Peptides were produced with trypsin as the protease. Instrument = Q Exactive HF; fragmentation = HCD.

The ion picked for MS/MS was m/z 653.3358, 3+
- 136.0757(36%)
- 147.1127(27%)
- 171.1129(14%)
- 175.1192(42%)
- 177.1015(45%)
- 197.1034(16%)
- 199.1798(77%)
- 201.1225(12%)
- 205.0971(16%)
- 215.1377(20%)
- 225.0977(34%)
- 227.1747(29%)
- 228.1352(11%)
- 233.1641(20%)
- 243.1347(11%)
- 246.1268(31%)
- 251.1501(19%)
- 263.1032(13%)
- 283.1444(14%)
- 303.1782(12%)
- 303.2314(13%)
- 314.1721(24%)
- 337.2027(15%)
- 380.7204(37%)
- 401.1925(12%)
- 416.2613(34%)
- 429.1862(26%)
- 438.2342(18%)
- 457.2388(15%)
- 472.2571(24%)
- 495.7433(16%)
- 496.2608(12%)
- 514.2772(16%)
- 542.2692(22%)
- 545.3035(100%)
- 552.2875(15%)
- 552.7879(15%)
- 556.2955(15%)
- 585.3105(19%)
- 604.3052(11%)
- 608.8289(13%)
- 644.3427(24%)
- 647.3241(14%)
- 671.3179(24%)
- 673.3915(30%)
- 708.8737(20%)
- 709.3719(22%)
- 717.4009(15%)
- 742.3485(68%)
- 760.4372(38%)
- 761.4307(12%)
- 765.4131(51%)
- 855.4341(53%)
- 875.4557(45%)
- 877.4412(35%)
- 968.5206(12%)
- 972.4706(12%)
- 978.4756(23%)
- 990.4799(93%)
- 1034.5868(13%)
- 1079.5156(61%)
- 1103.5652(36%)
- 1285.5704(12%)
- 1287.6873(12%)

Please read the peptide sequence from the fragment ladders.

Converting the precursor at m/z 653.3358 (3+) to neutral mass gives 1956.986 Da.

y ions: C-terminus first, starting mass water plus a proton (19.018):
y1 175.1192: +156.1014 = R
y2 303.1782: +128.0590 = Q
y3 416.2613: +113.0831 = L/I
y4 545.3035: +129.0422 = E
y5 673.3915: +128.0880 = K
y6 760.4372: +87.0457 = S
y7 875.4557: +115.0185 = D
y8 990.4799: +115.0242 = D
y9 1103.5652: +113.0853 = L/I
y11 1287.6873: +184.1221 = a gap that may be A + L/I (this step gives no order)
Whole peptide (MH+) minus the last y ion: 670.31 = a gap (residues unknown)

The b-ion series, read from the N-terminus, with a start of 1.007 (one proton):
b2 205.0971: +204.0898 = a gap that may be F + G (this step gives no order)
b4 429.1862: +224.0891 = a gap that may be H + S (this step gives no order)
b5 542.2692: +113.0830 = L/I
b6 671.3179: +129.0487 = E
b7 742.3485: +71.0306 = A
b8 855.4341: +113.0856 = L/I
b9 968.5206: +113.0865 = L/I

Sequence with mass gaps: [204.0898][224.0891]LEALLDDSKELQR. I and L are not distinguished.

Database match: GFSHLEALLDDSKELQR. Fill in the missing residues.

The gap of 204.0898 is GF, calculated 204.090.
The gap of 224.0891 is SH, calculated 224.091.
The peptide's calculated mass is 1956.991 Da.

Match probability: 99%
Matched peaks: y4 (545.3035) | y8 (990.4799) | internal LL-CO (199.1798) | b7 (742.3485) | b8 (855.4341) | y13++ (765.4131) | a2 (177.1015) | y7 (875.4557) | y1 (175.1192) | y6 (760.4372) | y6++ (380.7204) | y9 (1103.5652) | y15++ (877.4412) | internal SH (225.0977) | y3 (416.2613) | y5 (673.3915) | internal LL (227.1747) | b4 (429.1862) | y11++ (644.3427) | b6 (671.3179) | internal LEA (314.1721) | b5 (542.2692) | y12++ isotope (709.3719) | y12++ (708.8737) | internal LE-CO (215.1377) | internal HL (251.1501) | y15+++ (585.3105) | y7++ (438.2342) | a5 (514.2772) | b2 (205.0971) | internal SH-CO (197.1034) | y8++ (495.7433) | y14+++ (556.2955) | y9++ isotope (552.7879) | y5++ (337.2027) | y9++ (552.2875) | precursor-H2O+++ (647.3241) | y10++ (608.8289) | b9 (968.5206) | y11 (1287.6873) | y2 (303.1782) | y8-H2O (972.4706) | a4 (401.1925) | internal LE (243.1347)